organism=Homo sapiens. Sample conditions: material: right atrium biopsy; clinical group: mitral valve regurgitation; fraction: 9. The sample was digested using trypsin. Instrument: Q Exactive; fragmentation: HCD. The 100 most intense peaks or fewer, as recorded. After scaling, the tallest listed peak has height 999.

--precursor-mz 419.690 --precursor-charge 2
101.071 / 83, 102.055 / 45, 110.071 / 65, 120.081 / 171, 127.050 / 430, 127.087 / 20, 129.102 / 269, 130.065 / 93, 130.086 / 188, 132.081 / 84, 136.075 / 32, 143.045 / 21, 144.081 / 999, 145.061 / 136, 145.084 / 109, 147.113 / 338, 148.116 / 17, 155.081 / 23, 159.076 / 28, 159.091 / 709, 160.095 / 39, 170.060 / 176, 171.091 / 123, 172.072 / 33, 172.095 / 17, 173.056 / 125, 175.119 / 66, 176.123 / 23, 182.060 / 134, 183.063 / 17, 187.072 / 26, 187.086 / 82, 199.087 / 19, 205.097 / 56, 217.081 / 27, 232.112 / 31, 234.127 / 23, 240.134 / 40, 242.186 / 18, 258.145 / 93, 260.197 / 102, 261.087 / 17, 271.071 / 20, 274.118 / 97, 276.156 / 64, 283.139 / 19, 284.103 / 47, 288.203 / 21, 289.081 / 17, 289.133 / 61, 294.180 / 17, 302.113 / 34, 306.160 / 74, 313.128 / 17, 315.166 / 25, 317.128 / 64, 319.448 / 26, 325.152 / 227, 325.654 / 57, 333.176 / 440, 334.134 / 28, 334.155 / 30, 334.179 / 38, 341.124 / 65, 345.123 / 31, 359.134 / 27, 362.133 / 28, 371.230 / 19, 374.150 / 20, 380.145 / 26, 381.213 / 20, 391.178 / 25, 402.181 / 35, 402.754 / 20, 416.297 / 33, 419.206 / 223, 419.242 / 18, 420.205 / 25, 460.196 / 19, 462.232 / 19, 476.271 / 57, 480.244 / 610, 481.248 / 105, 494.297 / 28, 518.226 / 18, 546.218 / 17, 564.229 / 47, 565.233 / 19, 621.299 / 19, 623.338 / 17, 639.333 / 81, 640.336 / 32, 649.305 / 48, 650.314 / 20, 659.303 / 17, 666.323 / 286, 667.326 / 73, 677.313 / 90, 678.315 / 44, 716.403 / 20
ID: GDWFGEK (firm, 99%)
Mods: none
Calculated monoisotopic mass: 837.3657 Da
Share of listed intensity explained: 51%
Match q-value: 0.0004
Source protein: cGMP-dependent protein kinase 1 (PRKG1, Q13976)
Taxon: Homo sapiens
Precursor neutral mass: 837.365 Da
Order not shown by the fragments: none
Peak annotations: y1 = 147.113, y2 = 276.156, y3 = 333.176, y4 = 480.244, y5 = 666.323, y6++ = 391.178, b2 = 173.056, b3 = 359.134, y1-H2O = 129.102, y1-NH3 = 130.086, y2-H2O = 258.145, y3-H2O = 315.166, y4-H2O = 462.232, y4-NH3++ = 232.112, y5-NH3++ = 325.152, b3-H2O = 341.124, a2 = 145.061, GE-CO internal = 159.076, GE internal = 187.072, FG internal = 205.097, DW-CO internal = 274.118, DW internal = 302.113, WF-CO internal = 306.160, WF internal = 334.155, immonium E = 102.055, immonium F = 120.081, immonium W = 159.091, y1 isotope = 148.116, immonium W isotope = 160.095, y5-NH3++ isotope = 325.654, y3 isotope = 334.179, y4 isotope = 481.248, y5 isotope = 667.326